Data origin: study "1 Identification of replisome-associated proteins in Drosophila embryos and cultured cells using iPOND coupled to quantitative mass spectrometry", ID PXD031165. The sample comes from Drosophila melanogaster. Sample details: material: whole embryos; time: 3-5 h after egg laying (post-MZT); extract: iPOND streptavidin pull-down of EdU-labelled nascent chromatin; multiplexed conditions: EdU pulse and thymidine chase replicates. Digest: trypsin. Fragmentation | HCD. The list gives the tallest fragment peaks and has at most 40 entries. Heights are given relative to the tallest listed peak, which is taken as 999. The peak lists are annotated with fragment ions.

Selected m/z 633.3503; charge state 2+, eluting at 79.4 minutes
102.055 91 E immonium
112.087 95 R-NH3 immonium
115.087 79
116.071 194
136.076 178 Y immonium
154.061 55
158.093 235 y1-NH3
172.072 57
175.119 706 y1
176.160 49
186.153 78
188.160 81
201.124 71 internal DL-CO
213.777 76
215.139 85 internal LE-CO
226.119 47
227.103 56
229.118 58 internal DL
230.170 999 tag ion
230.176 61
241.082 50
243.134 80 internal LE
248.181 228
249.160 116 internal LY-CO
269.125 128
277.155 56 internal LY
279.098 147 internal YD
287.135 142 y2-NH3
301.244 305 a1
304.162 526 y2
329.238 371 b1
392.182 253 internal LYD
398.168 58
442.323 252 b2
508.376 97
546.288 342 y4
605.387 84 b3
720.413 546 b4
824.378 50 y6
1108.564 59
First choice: (+229.16)-VLYDLEER
Confidence: 99%
Backbone bonds with an ion: 6 of 7 | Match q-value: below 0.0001 | Stretches of unproven order: L5-E6